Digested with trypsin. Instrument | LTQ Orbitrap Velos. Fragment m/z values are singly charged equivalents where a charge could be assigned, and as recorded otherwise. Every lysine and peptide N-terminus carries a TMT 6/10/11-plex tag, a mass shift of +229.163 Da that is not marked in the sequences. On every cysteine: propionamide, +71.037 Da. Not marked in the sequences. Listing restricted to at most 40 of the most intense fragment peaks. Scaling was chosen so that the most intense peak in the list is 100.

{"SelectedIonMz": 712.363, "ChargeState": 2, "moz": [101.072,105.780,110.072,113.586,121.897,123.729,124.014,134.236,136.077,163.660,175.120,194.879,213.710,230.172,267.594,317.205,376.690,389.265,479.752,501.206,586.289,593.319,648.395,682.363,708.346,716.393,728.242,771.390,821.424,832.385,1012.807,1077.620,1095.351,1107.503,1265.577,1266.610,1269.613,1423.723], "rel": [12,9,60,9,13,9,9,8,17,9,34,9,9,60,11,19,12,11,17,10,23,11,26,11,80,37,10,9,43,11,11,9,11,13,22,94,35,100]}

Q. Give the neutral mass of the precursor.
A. Applying (m/z − 1.00728) × 2 yields 1422.711 Da.

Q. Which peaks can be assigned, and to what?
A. immonium Q = 101.07, immonium H = 110.07, immonium Y = 136.08, y1+ = 175.12, cleaved tag = 230.17, b1+ = 317.21, b6++ = 479.75, y4-NH3+ = 586.29, b3+ = 593.32, b4+ = 708.35, y5+ = 716.39, b5+ = 821.42, parent+ = 1423.72

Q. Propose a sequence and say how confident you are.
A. SFEDIHQYR
Match probability: 0.98
Competing matches: n/a

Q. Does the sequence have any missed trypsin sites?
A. Count: 0.

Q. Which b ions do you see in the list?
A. b1, b3, b4, b5 and b6.